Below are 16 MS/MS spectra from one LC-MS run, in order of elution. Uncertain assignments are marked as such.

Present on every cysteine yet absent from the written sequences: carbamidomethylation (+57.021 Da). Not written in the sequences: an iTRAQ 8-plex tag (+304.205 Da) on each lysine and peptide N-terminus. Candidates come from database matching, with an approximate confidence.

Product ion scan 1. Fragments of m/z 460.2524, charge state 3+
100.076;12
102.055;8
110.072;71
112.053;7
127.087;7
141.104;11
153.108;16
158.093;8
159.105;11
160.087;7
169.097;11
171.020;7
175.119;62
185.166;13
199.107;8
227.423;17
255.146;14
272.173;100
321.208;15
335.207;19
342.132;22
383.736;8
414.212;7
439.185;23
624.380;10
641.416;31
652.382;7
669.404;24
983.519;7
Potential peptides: {"RAHPPEDPR": 0.75}
Fragment matches:
102.055,immonium E
110.072,immonium H
158.093,y1-NH3
175.119,y1
255.146,y2-NH3
272.173,y2
335.207,b3 2+
342.132,PED internal
383.736,b4 2+
439.185,PPED internal
641.416,a3
652.382,b3-NH3

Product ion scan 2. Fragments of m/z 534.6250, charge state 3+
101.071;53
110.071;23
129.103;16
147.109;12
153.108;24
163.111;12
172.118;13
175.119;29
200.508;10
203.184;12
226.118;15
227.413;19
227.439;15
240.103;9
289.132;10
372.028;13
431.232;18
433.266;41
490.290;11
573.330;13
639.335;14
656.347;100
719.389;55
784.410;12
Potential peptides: {"QGTAGVQPQQQR": 0.95}
Intensity explained: 63%
Fragment matches:
101.071,immonium Q
175.119,y1
226.118,QP internal
431.232,y3
433.266,b1
490.290,b2
573.330,b3-H2O
656.347,y5
719.389,b5
784.410,y6

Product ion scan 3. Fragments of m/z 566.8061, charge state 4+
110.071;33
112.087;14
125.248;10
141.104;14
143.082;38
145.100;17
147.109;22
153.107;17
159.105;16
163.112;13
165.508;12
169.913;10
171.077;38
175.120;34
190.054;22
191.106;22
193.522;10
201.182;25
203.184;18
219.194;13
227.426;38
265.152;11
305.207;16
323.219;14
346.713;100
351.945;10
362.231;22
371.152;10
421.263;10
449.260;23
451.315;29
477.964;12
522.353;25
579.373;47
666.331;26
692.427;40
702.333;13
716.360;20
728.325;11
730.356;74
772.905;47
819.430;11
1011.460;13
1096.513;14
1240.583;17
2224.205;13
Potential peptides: no reliable match

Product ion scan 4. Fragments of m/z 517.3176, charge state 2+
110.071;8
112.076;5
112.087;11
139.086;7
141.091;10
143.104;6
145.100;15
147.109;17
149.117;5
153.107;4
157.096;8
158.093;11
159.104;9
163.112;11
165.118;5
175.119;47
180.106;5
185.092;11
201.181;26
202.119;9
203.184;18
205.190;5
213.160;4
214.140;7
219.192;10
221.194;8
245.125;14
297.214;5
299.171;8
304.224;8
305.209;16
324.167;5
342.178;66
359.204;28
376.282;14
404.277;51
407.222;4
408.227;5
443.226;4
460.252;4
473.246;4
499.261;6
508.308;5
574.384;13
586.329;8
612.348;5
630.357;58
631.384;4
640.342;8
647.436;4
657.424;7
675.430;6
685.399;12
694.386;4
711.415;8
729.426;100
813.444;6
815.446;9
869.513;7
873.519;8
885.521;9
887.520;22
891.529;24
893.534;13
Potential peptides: unidentified

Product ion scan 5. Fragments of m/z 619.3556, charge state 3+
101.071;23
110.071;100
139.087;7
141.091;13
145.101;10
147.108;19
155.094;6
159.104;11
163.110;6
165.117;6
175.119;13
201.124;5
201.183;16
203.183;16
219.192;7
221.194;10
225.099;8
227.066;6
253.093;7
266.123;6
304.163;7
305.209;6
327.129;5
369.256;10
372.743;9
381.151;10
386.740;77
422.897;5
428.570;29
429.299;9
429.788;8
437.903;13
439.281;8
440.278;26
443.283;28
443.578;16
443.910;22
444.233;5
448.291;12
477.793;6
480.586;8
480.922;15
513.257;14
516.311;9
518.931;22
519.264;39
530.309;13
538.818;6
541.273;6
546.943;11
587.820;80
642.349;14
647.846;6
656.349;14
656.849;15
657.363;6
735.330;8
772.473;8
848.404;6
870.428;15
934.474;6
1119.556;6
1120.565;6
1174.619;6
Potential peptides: {"KASIISSGAEER": 0.60}
Fragment matches:
175.119,y1
304.163,y2
305.209,intact tag
369.256,b1 2+
439.281,b3-H2O 2+
448.291,b3 2+
735.330,y7
848.404,y8
1119.556,y11
1120.565,y11 13C

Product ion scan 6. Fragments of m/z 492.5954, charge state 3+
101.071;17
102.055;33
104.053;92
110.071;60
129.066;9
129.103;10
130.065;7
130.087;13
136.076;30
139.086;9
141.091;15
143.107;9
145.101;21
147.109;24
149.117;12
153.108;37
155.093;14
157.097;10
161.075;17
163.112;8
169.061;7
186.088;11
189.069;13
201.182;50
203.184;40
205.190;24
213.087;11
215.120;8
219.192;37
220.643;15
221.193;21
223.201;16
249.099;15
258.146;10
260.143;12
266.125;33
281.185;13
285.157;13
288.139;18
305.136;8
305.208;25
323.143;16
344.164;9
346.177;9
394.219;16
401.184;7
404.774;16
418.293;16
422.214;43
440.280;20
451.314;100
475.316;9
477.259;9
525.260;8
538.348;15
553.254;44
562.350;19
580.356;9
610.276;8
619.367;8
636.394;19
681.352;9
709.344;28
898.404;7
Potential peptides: not identified

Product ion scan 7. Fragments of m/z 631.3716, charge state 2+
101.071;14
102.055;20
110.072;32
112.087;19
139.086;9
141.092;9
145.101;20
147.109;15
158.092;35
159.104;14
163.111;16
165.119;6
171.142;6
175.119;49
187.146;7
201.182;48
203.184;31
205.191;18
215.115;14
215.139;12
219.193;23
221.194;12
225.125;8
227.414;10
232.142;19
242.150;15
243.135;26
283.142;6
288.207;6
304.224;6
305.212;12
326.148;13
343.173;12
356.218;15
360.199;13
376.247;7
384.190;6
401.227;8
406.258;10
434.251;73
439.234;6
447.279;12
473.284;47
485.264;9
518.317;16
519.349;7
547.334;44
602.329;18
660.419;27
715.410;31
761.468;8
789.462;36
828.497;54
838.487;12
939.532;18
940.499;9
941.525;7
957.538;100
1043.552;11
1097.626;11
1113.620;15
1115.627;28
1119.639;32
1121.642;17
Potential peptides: {"ELLELQGR": 0.95}
Intensity explained: 45%
Fragment matches:
101.071,immonium Q
102.055,immonium E
112.087,immonium R-NH3
158.092,y1-NH3
175.119,y1
215.115,y2-NH3
232.142,y2
305.212,intact tag
343.173,y3-NH3
356.218,LLE internal
360.199,y3
406.258,a1
434.251,b1
473.284,y4
519.349,a2
547.334,b2
602.329,y5
660.419,b3
715.410,y6
761.468,a4
789.462,b4
828.497,y7

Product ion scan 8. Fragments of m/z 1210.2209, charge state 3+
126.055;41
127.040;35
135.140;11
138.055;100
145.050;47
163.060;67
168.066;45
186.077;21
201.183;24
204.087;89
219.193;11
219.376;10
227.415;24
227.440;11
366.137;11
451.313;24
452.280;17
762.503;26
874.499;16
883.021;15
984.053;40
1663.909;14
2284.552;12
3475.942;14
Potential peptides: no confident match

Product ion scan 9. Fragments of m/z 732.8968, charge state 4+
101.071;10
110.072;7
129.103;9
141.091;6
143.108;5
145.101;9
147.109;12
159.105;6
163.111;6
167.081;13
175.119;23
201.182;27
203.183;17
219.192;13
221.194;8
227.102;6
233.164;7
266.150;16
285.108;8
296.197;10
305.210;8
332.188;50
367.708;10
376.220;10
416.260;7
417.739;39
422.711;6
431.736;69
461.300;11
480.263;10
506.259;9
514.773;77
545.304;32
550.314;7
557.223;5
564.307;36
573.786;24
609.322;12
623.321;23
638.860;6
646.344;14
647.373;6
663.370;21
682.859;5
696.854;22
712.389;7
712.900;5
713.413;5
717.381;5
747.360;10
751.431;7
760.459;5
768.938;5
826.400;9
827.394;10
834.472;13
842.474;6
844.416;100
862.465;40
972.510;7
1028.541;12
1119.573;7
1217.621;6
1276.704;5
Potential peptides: unassigned

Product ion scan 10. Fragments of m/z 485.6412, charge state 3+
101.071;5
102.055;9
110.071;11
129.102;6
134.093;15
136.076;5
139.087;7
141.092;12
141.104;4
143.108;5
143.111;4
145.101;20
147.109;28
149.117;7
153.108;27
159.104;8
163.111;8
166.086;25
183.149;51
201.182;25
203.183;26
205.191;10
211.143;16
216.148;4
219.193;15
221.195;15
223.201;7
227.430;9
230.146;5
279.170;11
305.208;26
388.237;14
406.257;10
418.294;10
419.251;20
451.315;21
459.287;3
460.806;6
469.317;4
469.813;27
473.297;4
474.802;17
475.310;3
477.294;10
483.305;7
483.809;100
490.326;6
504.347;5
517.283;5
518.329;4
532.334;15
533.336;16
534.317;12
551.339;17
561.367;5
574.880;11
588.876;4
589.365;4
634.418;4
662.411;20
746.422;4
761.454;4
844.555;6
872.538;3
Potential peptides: {"TAGKPILF": 0.90}
Intensity explained: 28%
Fragment matches:
166.086,y1
279.170,y2
305.208,intact tag
406.257,b1
459.287,b2-H2O
474.802,b4-H2O 2+
477.294,b2
483.809,b4 2+
532.334,b5 2+
534.317,b3
588.876,b6 2+

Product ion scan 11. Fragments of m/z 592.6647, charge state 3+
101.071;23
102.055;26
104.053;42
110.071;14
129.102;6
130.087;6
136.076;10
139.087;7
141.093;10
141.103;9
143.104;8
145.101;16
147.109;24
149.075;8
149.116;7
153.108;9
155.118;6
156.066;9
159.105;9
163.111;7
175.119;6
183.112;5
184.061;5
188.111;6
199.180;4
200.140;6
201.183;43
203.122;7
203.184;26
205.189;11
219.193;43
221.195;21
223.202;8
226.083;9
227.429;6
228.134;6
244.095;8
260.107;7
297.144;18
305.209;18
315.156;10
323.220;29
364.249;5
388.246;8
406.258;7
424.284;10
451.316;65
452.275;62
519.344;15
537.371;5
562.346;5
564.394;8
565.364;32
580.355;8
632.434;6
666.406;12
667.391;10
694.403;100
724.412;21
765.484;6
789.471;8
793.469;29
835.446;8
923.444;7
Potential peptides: {"FIEVMQGSEK": 0.98}
Intensity explained: 49%
Fragment matches:
101.071,immonium Q
102.055,immonium E
104.053,immonium M
260.107,MQ internal
305.209,intact tag
424.284,a1
451.316,y1
452.275,b1
537.371,a2
562.346,y2-H2O
565.364,b2
580.355,y2
666.406,a3
667.391,y3
694.403,b3
724.412,y4
793.469,b4
835.446,y5-NH3

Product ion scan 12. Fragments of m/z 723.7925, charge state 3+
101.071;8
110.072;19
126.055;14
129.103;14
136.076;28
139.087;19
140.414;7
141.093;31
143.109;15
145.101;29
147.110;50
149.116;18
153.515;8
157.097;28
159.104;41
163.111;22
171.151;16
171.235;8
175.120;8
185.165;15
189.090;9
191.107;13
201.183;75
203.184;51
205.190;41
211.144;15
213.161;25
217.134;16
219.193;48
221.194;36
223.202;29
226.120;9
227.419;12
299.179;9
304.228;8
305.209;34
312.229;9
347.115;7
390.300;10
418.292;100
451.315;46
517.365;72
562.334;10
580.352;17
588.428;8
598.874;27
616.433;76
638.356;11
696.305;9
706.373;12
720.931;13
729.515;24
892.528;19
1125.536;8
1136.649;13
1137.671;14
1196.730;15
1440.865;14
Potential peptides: {"LVVLPFPSKEK": 0.90}
Intensity explained: 34%
Fragment matches:
305.209,intact tag
312.229,VVL internal
390.300,a1
418.292,b1
451.315,y1
517.365,b2
580.352,y2
588.428,a3
598.874,y5 2+
616.433,b3
720.931,y7 2+
729.515,b4
1196.730,y5
1440.865,y7

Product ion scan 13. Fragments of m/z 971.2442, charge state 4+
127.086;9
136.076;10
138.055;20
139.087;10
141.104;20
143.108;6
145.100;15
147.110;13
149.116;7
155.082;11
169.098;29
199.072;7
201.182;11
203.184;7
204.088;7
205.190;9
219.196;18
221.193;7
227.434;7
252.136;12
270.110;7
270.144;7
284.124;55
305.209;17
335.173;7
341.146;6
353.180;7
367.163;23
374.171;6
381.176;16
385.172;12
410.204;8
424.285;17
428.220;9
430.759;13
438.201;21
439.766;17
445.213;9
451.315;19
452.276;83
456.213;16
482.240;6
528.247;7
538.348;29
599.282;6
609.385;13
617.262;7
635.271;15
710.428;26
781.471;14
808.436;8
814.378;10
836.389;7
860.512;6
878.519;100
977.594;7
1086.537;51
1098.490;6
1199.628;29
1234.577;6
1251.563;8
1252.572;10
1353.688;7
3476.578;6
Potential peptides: {"FPTGTYDLPGPEGPGPFEASQPADTAVPATASK": 0.90}
Intensity explained: 65%
Fragment matches:
127.086,PG-CO internal
136.076,immonium Y
155.082,PG internal
169.098,PA internal
252.136,PGP internal
270.144,PAT internal
284.124,GPE internal
305.209,intact tag
341.146,GPEG internal
374.171,PFE internal
381.176,PGPE internal
385.172,PADT internal
424.285,a1
430.759,y6-H2O 2+
439.766,y6 2+
451.315,y1
452.276,b1
528.247,PGPFE internal
538.348,y2
599.282,PGPFEA internal
609.385,y3
710.428,y4
781.471,y5
808.436,b5
860.512,y6-H2O
878.519,y6
977.594,y7
1086.537,b7
1199.628,b8
1353.688,b10

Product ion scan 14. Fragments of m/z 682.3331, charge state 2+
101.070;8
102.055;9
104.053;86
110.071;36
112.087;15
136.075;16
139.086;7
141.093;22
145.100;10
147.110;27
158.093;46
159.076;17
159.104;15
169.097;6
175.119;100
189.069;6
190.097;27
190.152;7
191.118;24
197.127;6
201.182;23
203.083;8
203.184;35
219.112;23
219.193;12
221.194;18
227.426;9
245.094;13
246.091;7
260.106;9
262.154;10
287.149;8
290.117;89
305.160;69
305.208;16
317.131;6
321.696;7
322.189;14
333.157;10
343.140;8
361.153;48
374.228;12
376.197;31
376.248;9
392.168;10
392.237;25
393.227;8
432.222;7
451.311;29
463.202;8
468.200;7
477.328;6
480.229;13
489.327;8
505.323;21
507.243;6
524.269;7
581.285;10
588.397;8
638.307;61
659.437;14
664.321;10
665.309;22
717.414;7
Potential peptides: no reliable match

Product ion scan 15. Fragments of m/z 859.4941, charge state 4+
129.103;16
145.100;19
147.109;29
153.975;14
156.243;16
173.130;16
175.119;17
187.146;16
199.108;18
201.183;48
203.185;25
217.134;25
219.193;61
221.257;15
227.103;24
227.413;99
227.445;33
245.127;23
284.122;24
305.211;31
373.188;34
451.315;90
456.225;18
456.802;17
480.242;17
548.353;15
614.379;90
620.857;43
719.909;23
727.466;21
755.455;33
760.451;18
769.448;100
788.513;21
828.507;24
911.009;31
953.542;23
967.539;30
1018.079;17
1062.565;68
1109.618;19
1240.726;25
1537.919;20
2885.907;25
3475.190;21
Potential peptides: {"TECLKPTVPEGLTLSPFQTLYK": 0.90}
Intensity explained: 44%
Fragment matches:
284.122,PEG internal
305.211,intact tag
373.188,PFQ internal
451.315,y1
614.379,y2
620.857,b5 2+
719.909,b7 2+
727.466,y3
760.451,b8-H2O 2+
769.448,b8 2+
828.507,y4
911.009,b11 2+
967.539,b12 2+
1018.079,b13 2+
1109.618,b15-NH3 2+
1240.726,b5

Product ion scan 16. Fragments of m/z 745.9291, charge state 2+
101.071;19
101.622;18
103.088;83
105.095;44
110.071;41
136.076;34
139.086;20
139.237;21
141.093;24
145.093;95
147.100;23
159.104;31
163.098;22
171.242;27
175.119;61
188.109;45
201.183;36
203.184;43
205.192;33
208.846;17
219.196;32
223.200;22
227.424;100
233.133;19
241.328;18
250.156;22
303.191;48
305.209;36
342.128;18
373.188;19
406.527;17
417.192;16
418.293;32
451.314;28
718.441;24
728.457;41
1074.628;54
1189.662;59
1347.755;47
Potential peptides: not identified

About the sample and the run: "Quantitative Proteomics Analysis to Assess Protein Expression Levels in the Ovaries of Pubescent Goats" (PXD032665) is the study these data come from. This one is from Capra hircus. Proteolytic enzyme: trypsin. Measured on Q Exactive HF.